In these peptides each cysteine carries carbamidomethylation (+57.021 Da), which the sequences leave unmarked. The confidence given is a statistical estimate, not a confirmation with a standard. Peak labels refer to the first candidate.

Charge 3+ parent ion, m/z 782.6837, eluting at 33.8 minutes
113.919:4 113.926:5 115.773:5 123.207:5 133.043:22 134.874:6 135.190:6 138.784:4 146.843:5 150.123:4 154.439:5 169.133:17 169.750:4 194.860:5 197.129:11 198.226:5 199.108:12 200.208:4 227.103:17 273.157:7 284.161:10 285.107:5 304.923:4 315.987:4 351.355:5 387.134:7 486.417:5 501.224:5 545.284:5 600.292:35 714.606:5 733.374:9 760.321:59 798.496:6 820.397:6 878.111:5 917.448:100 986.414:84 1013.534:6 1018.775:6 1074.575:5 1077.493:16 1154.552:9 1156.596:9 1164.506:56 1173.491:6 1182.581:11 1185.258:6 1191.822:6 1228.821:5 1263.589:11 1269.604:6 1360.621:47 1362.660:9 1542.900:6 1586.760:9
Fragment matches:
y4 545.284
y6 733.374
y7 820.397
y8 917.448
y9 1077.493
y10 1164.506
y11 1263.589
y12 1360.621
b4 501.224
b5 600.292
b6 760.321
b8 986.414
internal PV-28 169.133
internal PV 197.129
internal PE-28 199.108
internal PE 227.103
internal PSV 284.161
internal CPE 387.134
imm(C(cam)) 133.043
Sequence: RCPSVCPEPVSCPSTSCRPL, 99%
Mods: only the fixed ones
Theoretical neutral mass: 2345.0385 Da
Backbone bonds with an ion: 11 of 19
Residues the ladder does not order: R1-S4, P7-E8, T15-S16, C17-L20

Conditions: The biological source of the sample is Homo sapiens. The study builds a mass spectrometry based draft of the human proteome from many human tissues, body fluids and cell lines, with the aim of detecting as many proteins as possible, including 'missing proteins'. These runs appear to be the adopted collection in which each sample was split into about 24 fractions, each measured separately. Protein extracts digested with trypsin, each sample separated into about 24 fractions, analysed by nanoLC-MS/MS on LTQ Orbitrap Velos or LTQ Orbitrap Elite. Fragmentation technique: HCD.